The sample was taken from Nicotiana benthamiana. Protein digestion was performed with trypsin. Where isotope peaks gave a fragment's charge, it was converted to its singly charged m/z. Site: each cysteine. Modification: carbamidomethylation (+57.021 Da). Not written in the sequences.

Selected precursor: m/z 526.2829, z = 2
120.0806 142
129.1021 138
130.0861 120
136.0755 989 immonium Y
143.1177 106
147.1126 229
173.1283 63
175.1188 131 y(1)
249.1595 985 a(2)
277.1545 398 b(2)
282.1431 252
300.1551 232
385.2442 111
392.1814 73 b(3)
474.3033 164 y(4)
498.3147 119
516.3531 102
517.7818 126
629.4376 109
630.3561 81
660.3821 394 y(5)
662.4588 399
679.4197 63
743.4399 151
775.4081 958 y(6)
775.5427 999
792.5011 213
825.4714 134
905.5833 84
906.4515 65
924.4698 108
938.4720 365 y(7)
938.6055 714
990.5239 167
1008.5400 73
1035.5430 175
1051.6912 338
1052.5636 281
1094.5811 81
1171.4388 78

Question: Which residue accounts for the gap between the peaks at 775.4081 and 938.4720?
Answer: The spacing comes out at 163.0639. That corresponds to tyrosine (Y), residue mass 163.0633.

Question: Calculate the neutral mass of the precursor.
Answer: 1050.551 Da, which is the difference m/z − 1.00728 multiplied by 2.

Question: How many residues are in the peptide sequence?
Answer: Peptide length = 8 residues.

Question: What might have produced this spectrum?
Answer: LYDWSLVR (98%)